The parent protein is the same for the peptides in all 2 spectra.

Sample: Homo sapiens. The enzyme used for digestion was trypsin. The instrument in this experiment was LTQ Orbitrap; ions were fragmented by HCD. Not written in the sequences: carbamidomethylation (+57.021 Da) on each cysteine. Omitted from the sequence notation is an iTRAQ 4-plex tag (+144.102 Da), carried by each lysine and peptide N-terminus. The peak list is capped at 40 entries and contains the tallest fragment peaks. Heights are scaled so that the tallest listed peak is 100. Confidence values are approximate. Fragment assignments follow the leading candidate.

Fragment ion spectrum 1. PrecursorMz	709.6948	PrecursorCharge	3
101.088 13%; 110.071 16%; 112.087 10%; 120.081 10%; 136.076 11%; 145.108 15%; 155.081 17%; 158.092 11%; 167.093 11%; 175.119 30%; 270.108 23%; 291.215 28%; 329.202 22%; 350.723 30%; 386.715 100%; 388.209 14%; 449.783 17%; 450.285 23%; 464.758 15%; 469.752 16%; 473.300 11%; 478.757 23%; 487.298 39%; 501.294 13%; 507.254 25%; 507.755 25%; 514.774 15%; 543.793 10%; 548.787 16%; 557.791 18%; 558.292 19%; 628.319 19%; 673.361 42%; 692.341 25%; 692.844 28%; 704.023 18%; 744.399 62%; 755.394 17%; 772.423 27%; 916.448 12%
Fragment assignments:
- 175.12: y1 +R
- 487.30: y4 +QAI
- 673.36: y6 +GE
- 744.40: y7 +A
- 916.45: y9 +GD
- 507.25: y10^2 +P
- 388.21: b2 +GW
- 501.29: b3 +L
- 329.20: b4^2 +R
- 772.42: b5 +D
- 386.72: b5^2
- 478.76: b7^2 +PS
- 557.79: b9^2 +AS
- 692.34: b12^2 +PGD
- 158.09: y1-17
- 755.39: b5-17
- 469.75: b7-18^2
- 548.79: b9-18^2
- 473.30: a3
- 704.02: p-17^3
- 155.08: internal PG
- 270.11: internal PGD
- 112.09: imm R-17
- 145.11: intact tag
- 507.76: y10^2 M+1
- 558.29: b9^2 M+1
- 692.84: b12^2 M+1
Match: GWLRDPSASPGDAGEQAIR
Confidence: 0.99
Alternative assignments: none

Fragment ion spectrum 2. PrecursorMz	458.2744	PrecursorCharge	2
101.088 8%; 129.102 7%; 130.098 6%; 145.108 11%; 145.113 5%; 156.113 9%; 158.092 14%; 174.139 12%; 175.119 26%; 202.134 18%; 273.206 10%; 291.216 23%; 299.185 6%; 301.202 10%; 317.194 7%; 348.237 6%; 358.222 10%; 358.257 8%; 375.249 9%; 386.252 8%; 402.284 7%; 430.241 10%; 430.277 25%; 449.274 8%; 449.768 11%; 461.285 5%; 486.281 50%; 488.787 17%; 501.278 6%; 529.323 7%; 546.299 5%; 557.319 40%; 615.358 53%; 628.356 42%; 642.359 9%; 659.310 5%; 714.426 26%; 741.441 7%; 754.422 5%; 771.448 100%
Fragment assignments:
- 175.12: y1 +R
- 430.28: y4 +AAI
- 615.36: y6 +GQ
- 714.43: y7 +V
- 202.13: b1 +G
- 301.20: b2 +V
- 358.22: b3 +G
- 486.28: b4 +Q
- 557.32: b5 +A
- 628.36: b6 +A
- 741.44: b7 +I
- 158.09: y1-17
- 174.14: a1
- 273.21: a2
- 529.32: a5
- 449.27: p-18^2
- 449.77: p-17^2
Match: GVGQAAIR
Confidence: 0.99
Alternative assignments: none

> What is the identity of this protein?
Vinculin (VCL, P18206).

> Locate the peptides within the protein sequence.
GWLRDPSASPGDAGEQAIR (282-300), GVGQAAIR (513-520).

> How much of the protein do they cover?
27 of 1134 residues, which is 2%.